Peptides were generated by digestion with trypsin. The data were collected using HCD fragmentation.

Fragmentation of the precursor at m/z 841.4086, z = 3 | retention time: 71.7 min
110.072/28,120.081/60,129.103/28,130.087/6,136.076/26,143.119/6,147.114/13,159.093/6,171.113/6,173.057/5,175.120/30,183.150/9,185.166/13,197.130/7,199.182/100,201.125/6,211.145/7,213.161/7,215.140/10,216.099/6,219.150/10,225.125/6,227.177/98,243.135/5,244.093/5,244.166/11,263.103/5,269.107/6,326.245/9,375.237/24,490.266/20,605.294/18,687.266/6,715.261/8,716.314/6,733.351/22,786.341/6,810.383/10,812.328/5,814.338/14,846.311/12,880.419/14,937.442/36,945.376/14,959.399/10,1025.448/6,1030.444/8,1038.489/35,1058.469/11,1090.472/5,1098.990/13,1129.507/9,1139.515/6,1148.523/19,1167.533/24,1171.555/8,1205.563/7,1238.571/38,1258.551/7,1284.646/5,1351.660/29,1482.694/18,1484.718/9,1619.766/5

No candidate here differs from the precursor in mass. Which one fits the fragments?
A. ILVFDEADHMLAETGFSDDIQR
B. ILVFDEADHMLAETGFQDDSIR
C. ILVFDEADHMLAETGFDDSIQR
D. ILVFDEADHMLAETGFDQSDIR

B, i.e. ILVFDEADHMLAETGFQDDSIR.

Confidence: strong, 90%
Matched peaks: 175.120 y1+ | 375.237 y3+ | 490.266 y4+ | 605.294 y5+ | 733.351 y6+ | 880.419 y7+ | 937.442 y8+ | 1038.489 y9+ | 1167.533 y10+ | 1238.571 y11+ | 1351.660 y12+ | 1482.694 y13+ | 1619.766 y14+ | 810.383 y14++ | 1025.448 y18++ | 1098.990 y19++ | 1148.523 y20++ | 227.177 b2+ | 326.245 b3+ | 1171.555 b10+ | 1284.646 b11+ | 1484.718 b13+ | 1090.472 y19-NH3++ | 1139.515 y20-H2O++ | 199.182 a2+ | 185.166 int(LV-CO) | 201.125 int(SI) | 213.161 int(LV) | 216.099 int(QD-CO) | 244.093 int(QD) | 263.103 int(FD) | 269.107 int(HM) | 110.072 imm(H) | 120.081 imm(F)